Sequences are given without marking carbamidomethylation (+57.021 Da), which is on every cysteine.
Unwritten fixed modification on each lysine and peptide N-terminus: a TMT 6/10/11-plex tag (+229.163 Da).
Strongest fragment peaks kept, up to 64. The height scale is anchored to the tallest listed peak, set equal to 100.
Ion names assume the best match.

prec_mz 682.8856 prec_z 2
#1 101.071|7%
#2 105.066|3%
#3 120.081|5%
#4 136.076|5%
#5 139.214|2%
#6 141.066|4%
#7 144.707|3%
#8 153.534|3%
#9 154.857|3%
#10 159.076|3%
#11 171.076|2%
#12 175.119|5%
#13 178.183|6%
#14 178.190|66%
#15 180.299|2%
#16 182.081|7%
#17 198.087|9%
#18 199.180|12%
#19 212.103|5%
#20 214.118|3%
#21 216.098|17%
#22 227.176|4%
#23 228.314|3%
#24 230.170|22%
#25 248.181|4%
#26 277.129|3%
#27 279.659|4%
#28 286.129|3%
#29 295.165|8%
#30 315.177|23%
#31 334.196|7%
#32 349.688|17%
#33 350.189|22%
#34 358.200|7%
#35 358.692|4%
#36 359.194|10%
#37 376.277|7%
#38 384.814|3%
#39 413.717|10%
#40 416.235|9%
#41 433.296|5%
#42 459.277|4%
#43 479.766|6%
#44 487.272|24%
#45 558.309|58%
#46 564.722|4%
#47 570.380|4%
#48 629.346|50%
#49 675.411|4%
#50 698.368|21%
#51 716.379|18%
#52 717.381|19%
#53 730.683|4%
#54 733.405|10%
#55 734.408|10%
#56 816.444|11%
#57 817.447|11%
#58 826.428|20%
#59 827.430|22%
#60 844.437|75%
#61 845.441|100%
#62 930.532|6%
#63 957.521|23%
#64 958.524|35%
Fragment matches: y1 +Y 182.081, y2 +L 295.165, b2 +GE 416.235, b3 +A 487.272, b4 +A 558.309, b5 +A 629.346, b6 +S 716.379, b7 +Q 844.437, b8 +L 957.521, b6-H2O 698.368, b7-H2O 826.428, a3 459.277, a7 816.444, int(AAA) 214.118, imm. Q 101.071, imm. Y 136.076, tag ion 230.170, a7 isotope 817.447
Match: GEAAASQLILY, confident
Matched intensity: 43% | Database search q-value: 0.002 | From protein: ATP synthase mitochondrial F1 complex assembly factor 1 (ATPAF1, Q5TC12) | Position in protein: 231-241 | Peptide ends: one end was not made by the enzyme | Stretches of unproven order: G1-E2

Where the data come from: The sample was prepared from Homo sapiens. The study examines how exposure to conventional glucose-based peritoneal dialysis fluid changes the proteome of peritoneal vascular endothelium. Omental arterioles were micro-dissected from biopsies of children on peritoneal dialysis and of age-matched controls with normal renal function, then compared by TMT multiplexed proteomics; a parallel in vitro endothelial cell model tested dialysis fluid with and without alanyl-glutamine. Enzyme used for proteolysis: trypsin. Run on Q Exactive, fragmented with HCD.